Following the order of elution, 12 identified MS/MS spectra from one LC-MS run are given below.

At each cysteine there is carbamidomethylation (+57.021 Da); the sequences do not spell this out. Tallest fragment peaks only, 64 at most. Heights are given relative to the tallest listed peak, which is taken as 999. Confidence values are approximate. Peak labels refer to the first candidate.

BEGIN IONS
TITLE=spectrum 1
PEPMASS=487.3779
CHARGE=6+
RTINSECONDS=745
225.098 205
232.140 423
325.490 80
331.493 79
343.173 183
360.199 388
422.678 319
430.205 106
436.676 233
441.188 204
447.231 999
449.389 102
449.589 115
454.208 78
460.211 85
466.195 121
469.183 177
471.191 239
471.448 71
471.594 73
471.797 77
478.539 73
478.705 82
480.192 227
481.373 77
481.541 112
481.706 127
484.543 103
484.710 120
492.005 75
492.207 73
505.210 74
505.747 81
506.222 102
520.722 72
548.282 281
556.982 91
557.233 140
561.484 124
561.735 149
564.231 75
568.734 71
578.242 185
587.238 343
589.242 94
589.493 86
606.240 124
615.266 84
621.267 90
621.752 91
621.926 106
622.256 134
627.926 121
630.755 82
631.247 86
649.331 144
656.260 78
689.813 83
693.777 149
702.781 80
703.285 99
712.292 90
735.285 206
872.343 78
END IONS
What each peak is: 232.140 y2+, 360.199 y3+, 447.231 y4+, 548.282 y5+, 649.331 y6+, 689.813 y13++, 460.211 y13+++, 621.267 y18+++, 469.183 b4+, 606.240 b5+, 735.285 b6+, 872.343 b7+, 436.676 b7++, 480.192 b8++, 587.238 b10++, 630.755 b11++, 702.781 b13++, 343.173 y3-NH3+, 430.205 y4-NH3+, 471.191 b8-H2O++, 520.722 b9-H2O++, 621.752 b11-H2O++, 693.777 b13-H2O++, 441.188 a4+, 484.543 precursor-NH3^6, 225.098 int HS, 484.710 precursor-NH3^6 iso1, 622.256 b11-H2O++ iso1, 703.285 b13++ iso1
Suggested sequence: [-17.0265]-QGYHHEHSVDSSGHSGSHHSHTTSQGR
Probability correct: 99%
Alternative assignments: nothing close
Monoisotopic mass: 2918.2214 Da
Bonds covered: 15 of 26
Source protein: Filaggrin (FLG, P20930)

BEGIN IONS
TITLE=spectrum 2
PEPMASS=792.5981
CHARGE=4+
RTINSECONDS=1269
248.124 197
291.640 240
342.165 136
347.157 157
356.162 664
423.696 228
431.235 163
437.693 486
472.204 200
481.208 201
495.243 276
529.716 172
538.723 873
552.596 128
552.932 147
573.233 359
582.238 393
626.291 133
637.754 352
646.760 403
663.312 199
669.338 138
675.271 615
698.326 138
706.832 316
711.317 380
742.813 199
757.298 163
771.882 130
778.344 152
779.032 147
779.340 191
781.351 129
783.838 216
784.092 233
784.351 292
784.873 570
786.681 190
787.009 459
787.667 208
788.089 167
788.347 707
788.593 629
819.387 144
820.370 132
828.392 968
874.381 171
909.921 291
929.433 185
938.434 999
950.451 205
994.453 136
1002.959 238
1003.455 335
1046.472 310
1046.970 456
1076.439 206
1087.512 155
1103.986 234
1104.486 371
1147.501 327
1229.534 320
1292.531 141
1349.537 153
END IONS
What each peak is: 431.235 y4+, 669.338 y6+, 950.451 y9+, 1087.512 y10+, 663.312 y12++, 706.832 y13++, 784.873 y15++, 828.392 y16++, 552.596 y16+++, 909.921 y17++, 938.434 y18++, 1002.959 y19++, 1046.472 y20++, 1103.986 y21++, 1147.501 y22++, 495.243 b5+, 248.124 b5++, 291.640 b6++, 711.317 b7+, 356.162 b7++, 874.381 b8+, 437.693 b8++, 481.208 b9++, 1076.439 b10+, 538.723 b10++, 582.238 b11++, 646.760 b12++, 1349.537 b13+, 675.271 b13++, 819.387 y16-H2O++, 929.433 y18-H2O++, 347.157 b7-H2O++, 472.204 b9-H2O++, 529.716 b10-H2O++, 573.233 b11-H2O++, 637.754 b12-H2O++, 788.089 precursor-H2O++++, 788.347 precursor-NH3++++, 552.932 y16+++ iso1, 788.593 precursor-NH3++++ iso1, 1003.455 y19++ iso1, 1046.970 y20++ iso1, 1104.486 y21++ iso1
Suggested sequence: RGSGHSEYSDSEGYSGVSHTHSGHTHGQAR
Probability correct: 99%
Alternative assignments: nothing close
Monoisotopic mass: 3166.3586 Da
Bonds covered: 17 of 29
Source protein: Filaggrin-2 (FLG2, Q5D862)

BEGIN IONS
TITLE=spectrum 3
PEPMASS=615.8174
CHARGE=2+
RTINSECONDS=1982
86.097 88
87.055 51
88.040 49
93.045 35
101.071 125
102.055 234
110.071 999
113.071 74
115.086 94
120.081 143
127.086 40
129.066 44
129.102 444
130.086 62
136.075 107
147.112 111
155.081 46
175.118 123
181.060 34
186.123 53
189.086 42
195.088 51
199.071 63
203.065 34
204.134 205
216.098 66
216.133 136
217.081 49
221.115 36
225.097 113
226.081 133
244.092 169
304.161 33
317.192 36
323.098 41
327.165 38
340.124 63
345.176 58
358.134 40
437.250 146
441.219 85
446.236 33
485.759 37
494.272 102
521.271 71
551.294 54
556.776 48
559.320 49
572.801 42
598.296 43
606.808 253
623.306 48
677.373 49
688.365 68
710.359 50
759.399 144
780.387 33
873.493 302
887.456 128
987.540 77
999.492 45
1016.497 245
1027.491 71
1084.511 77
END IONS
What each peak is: 147.112 y1+, 204.134 y2+, 521.271 y5+, 677.373 y6+, 873.493 y8+, 437.250 y8++, 987.540 y9+, 494.272 y9++, 551.294 y10++, 244.092 b2+, 358.134 b3+, 710.359 b6+, 1027.491 b9+, 1084.511 b10+, 129.102 y1-H2O+, 130.086 y1-NH3+, 186.123 y2-H2O+, 446.236 y4-H2O+, 485.759 y9-NH3++, 226.081 b2-H2O+, 340.124 b3-H2O+, 102.055 a1+, 216.098 a2+, 999.492 a9+, 606.808 precursor-H2O++, 87.055 immonium N, 136.075 immonium Y
Suggested sequence: ENNPVRGPYGK
Probability correct: 99%
Alternative assignments: nothing close
Monoisotopic mass: 1229.6153 Da
Bonds covered: 7 of 10
Source protein: Serine protease inhibitor Kazal-type 5 (SPINK5, Q9NQ38)

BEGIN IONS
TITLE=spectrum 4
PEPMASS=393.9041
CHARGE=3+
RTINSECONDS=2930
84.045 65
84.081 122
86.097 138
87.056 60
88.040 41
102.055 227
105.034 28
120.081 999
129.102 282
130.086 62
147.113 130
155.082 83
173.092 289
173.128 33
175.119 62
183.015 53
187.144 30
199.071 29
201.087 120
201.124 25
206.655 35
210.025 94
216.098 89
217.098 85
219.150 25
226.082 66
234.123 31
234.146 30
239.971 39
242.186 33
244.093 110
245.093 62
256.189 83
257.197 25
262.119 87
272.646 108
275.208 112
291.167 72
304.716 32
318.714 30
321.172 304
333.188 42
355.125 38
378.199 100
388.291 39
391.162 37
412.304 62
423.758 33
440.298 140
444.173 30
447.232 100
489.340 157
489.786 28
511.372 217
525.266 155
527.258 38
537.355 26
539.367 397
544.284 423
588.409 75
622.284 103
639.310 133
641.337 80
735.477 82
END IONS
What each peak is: 175.119 y1+, 333.188 y3+, 447.232 y4+, 544.284 y5+, 272.646 y5++, 641.337 y6+, 321.172 y6++, 440.298 b4+, 539.367 b5+, 318.714 b6++, 527.258 y5-NH3+, 412.304 a4+, 511.372 a5+, 86.097 immonium L/I, 87.056 immonium N
Suggested sequence: IRGLVPPNASR
Probability correct: 99%
Alternative assignments: nothing close
Monoisotopic mass: 1178.6884 Da
Bonds covered: 6 of 10
Source protein: Galectin-7 (LGALS7, P47929)

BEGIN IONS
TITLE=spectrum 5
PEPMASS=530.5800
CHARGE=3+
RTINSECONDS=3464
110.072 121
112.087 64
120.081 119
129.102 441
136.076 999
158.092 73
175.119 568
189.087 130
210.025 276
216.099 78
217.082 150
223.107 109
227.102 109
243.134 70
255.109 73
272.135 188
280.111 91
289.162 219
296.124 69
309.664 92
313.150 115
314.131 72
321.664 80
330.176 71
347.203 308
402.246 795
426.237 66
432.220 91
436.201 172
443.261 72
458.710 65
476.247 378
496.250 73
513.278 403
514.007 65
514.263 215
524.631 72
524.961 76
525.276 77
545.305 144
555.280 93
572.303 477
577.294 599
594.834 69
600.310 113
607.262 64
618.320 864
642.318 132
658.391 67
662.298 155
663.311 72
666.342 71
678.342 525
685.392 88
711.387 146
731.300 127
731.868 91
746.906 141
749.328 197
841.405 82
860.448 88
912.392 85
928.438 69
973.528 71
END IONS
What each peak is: 175.119 y1+, 347.203 y3+, 476.247 y4+, 577.294 y5+, 678.342 y6+, 841.405 y7+, 928.438 y8+, 436.201 b3+, 662.298 b5+, 749.328 b6+, 912.392 b7+, 158.092 y1-NH3+, 330.176 y3-NH3+, 112.087 immonium R-NH3, 120.081 immonium F, 136.076 immonium Y
Suggested sequence: KCFPESYTTEATR
Probability correct: 99%
Alternative assignments: nothing close
Monoisotopic mass: 1588.7192 Da
Bonds covered: 8 of 12
Source protein: Bleomycin hydrolase (BLMH, Q13867)

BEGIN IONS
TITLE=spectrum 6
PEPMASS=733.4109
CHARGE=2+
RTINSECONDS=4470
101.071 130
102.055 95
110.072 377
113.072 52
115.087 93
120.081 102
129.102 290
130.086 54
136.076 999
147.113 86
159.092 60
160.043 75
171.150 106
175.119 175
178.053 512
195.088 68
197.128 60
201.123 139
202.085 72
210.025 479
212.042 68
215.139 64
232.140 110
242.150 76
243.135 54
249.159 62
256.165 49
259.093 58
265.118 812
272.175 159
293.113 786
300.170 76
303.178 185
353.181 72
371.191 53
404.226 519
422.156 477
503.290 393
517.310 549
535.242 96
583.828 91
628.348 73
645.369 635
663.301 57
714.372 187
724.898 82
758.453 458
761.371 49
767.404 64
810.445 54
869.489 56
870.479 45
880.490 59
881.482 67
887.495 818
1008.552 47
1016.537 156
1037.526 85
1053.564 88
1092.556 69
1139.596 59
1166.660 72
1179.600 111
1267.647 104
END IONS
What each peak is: 175.119 y1+, 272.175 y2+, 810.445 y6+, 881.482 y7+, 1053.564 y9+, 1166.660 y10+, 583.828 y10++, 300.170 b2+, 724.898 precursor-NH3++, 110.072 immonium H, 159.092 immonium W
Suggested sequence: WLLTAAHCLKPR
Probability correct: 90%
Alternative assignments: nothing close
Monoisotopic mass: 1464.8024 Da
Bonds covered: 6 of 11
Source protein: Kallikrein-11 (KLK11, Q9UBX7)

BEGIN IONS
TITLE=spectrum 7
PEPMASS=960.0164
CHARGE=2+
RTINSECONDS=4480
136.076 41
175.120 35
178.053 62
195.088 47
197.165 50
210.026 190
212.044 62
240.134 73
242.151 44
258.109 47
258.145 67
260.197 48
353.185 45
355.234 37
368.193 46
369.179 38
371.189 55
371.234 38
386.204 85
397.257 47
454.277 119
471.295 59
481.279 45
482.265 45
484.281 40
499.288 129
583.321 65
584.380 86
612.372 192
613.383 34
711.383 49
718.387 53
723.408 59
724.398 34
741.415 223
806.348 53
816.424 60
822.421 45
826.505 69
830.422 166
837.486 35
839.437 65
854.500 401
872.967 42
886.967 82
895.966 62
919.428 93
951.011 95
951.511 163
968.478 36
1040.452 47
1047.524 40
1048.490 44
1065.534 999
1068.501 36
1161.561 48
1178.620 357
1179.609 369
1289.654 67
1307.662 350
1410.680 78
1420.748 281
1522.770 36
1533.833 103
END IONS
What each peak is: 260.197 y2+, 397.257 y3+, 454.277 y4+, 583.321 y5+, 711.383 y6+, 839.437 y7+, 968.478 y8+, 1065.534 y9+, 1178.620 y10+, 1307.662 y11+, 1420.748 y12+, 1533.833 y13+, 895.966 y15++, 258.145 b2+, 386.204 b3+, 499.288 b4+, 612.372 b5+, 741.415 b6+, 854.500 b7+, 1522.770 b13+, 830.422 b14++, 886.967 b15++, 822.421 y7-NH3+, 1047.524 y9-H2O+, 1289.654 y11-H2O+, 240.134 b2-H2O+, 368.193 b3-H2O+, 369.179 b3-NH3+, 481.279 b4-H2O+, 482.265 b4-NH3+, 723.408 b6-H2O+, 471.295 a4+, 584.380 a5+, 826.505 a7+, 951.011 precursor-H2O++, 951.511 precursor-NH3++, 195.088 int GH, 242.151 int QL, 258.109 int EQ, 355.234 int QLL, 484.281 int EQLL
Suggested sequence: KEQLLELPEQQEGHLK
Probability correct: 99%
Alternative assignments: nothing close
Monoisotopic mass: 1918.0160 Da
Bonds covered: 15 of 15
Source protein: Involucrin (IVL, P07476)

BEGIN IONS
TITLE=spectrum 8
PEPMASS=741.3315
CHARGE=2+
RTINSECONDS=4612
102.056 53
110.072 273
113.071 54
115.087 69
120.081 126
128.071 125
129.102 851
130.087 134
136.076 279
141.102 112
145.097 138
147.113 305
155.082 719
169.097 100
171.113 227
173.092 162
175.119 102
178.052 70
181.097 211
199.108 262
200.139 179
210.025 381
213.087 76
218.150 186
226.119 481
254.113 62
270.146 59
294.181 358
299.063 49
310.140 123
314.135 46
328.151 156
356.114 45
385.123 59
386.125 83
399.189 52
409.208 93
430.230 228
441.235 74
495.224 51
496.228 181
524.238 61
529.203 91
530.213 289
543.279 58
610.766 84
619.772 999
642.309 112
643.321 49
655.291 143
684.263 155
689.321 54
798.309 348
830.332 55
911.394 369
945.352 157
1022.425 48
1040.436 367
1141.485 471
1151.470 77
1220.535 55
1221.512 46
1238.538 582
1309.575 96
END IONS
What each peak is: 147.113 y1+, 294.181 y2+, 409.208 y3+, 524.238 y4+, 684.263 y5+, 798.309 y6+, 911.394 y7+, 1040.436 y8+, 1141.485 y9+, 1238.538 y10+, 619.772 y10++, 1309.575 y11+, 655.291 y11++, 173.092 b2+, 129.102 y1-H2O+, 130.087 y1-NH3+, 1022.425 y8-H2O+, 1220.535 y10-H2O+, 1221.512 y10-NH3+, 610.766 y10-H2O++, 155.082 b2-H2O+, 226.119 b3-H2O+, 145.097 a2+, 141.102 int AP-CO, 169.097 int AP, 171.113 int PT-CO, 181.097 int PT-H2O, 199.108 int PT, 270.146 int TAP, 310.140 int PTE-H2O, 328.151 int PTE, 399.189 int APTE, 441.235 int PTEL, 102.056 immonium E, 120.081 immonium F
Suggested sequence: ATAPTELNCDDFK
Probability correct: 99%
Alternative assignments: nothing close
Monoisotopic mass: 1480.6504 Da
Bonds covered: 11 of 12
Source protein: Serine protease inhibitor Kazal-type 5 (SPINK5, Q9NQ38)

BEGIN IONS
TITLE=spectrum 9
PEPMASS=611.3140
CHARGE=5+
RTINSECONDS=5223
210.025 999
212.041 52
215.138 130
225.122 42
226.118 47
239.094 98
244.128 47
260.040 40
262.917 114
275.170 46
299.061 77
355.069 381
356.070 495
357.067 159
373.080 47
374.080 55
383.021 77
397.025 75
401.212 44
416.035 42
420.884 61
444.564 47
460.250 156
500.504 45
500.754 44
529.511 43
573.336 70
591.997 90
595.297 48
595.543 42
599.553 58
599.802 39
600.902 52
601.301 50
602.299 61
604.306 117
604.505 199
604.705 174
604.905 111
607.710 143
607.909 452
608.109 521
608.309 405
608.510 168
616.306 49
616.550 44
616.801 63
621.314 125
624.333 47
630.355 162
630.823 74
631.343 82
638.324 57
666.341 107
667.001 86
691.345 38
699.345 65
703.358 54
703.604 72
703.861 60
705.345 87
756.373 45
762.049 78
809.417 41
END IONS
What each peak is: 275.170 y3+, 460.250 y5+, 573.336 y6+, 630.355 y7+, 630.823 y12++, 420.884 y12+++, 666.341 y13++, 444.564 y13+++, 621.314 y18+++, 667.001 y19+++, 225.122 b2-H2O+, 624.333 b6-H2O+, 809.417 b8-H2O+, 616.306 b12-NH3++, 215.138 a2+, 607.710 precursor-H2O^5, 607.909 precursor-NH3^5, 608.109 precursor-NH3^5 iso1, 608.309 precursor-NH3^5 iso2, 608.510 precursor-NH3^5 iso3
Suggested sequence: ELDKGVQGLNHGMDKVAHEINHGIGQAGK
Probability correct: 90%
Alternative assignments: nothing close
Monoisotopic mass: 3051.5308 Da
Bonds covered: 8 of 28
Source protein: Suprabasin (SBSN, Q6UWP8)

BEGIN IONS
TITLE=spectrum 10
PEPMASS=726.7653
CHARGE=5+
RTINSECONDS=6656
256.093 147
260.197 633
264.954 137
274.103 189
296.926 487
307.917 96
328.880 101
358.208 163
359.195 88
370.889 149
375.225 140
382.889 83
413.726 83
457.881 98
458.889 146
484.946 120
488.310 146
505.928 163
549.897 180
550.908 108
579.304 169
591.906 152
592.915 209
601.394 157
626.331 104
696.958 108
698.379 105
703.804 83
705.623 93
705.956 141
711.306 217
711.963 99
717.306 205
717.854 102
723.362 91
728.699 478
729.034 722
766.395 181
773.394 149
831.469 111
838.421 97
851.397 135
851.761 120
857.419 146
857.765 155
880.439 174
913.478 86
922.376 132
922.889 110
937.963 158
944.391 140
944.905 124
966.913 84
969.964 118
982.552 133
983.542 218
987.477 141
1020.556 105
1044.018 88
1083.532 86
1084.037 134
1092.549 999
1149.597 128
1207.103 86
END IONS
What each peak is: 375.225 y3+, 626.331 y5+, 773.394 y6+, 880.439 y14++, 987.477 y16++, 1044.018 y17++, 1092.549 y18++, 728.699 y18+++, 766.395 y19+++, 838.421 y21+++, 857.419 y22+++, 698.379 b6+, 413.726 b7++, 913.478 b8+, 1083.532 y18-H2O++, 1084.037 y18-NH3++, 723.362 precursor-NH3^5, 256.093 int GTD-H2O, 274.103 int GTD, 729.034 y18+++ iso1
Suggested sequence: LDKLNNQSFGTDLPLVDHQVEEHNIFHNEVK
Probability correct: 90%
Alternative assignments: nothing close
Monoisotopic mass: 3628.7910 Da
Bonds covered: 13 of 30
Source protein: Periplakin (PPL, O60437)

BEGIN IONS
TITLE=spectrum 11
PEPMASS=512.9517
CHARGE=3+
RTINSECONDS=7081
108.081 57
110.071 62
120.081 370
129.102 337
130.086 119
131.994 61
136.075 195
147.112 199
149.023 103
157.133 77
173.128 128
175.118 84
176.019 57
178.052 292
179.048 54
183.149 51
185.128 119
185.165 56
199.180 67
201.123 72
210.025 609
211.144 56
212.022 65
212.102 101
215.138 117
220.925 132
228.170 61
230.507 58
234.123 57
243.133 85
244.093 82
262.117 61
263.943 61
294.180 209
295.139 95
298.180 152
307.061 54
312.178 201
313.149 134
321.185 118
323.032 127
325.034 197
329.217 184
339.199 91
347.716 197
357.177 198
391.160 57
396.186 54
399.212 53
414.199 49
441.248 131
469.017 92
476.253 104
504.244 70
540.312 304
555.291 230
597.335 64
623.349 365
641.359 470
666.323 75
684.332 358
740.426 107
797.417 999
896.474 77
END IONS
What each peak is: 147.112 y1+, 294.180 y2+, 441.248 y3+, 555.291 y4+, 684.332 y5+, 797.417 y6+, 399.212 y6++, 228.170 b2+, 329.217 b3+, 540.312 b5+, 641.359 b6+, 321.185 b6++, 740.426 b7+, 129.102 y1-H2O+, 130.086 y1-NH3+, 666.323 y5-H2O+, 211.144 b2-NH3+, 623.349 b6-H2O+, 312.178 b6-H2O++, 173.128 int VT-CO, 201.123 int VT, 212.102 int PN, 215.138 int LE-CO, 234.123 int NF-CO, 243.133 int LE, 244.093 int EN, 262.117 int NF, 295.139 int TPN-H2O, 313.149 int TPN, 357.177 int LEN, 391.160 int ENF, 414.199 int TPNT, 504.244 int LENF, 120.081 immonium F
Suggested sequence: KVTPNTVLENFFK
Probability correct: 99%
Alternative assignments: nothing close
Monoisotopic mass: 1535.8348 Da
Bonds covered: 10 of 12
Source protein: Ceramide synthase 3 (CERS3, Q8IU89)

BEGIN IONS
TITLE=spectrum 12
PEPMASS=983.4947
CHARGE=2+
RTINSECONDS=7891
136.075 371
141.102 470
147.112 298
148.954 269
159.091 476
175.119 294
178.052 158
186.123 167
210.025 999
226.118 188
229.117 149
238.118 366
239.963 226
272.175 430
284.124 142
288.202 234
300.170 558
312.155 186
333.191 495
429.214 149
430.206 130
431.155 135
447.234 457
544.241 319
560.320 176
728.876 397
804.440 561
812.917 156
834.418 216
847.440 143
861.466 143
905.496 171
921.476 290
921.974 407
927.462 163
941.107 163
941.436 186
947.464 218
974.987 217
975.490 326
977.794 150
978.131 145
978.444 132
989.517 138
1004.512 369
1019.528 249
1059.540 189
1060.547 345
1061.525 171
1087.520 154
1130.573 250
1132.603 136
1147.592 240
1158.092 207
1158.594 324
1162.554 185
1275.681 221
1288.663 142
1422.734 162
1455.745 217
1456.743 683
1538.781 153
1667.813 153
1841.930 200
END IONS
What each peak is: 147.112 y1+, 333.191 y2+, 447.234 y3+, 560.320 y4+, 804.440 y6+, 905.496 y7+, 1019.528 y8+, 1147.592 y9+, 1275.681 y10+, 1422.734 y11+, 300.170 b2+, 429.214 b3+, 544.241 b4+, 947.464 b7+, 1162.554 b9+, 430.206 y3-NH3+, 1130.573 y9-NH3+, 272.175 a2+, 974.987 precursor-NH3++, 431.155 int WED, 159.091 immonium W, 975.490 precursor-NH3++ iso1
Suggested sequence: LWEDFKQNTPFLNWK
Probability correct: 99%
Alternative assignments: nothing close
Monoisotopic mass: 1964.9785 Da
Bonds covered: 12 of 14
Source protein: Dermokine (DMKN, Q6E0U4)

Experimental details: Organism(s): Homo sapiens. Proteins precipitated with ammonium acetate in methanol, reduced with DTT, alkylated with iodoacetamide, trypsin digested; C18 nanoLC (160 min gradient), Orbitrap with HCD fragmentation, data-dependent MS/MS. The sample: material: reconstructed human epidermis. Digestion was done with trypsin. Mass spectrometer used: Q Exactive HF.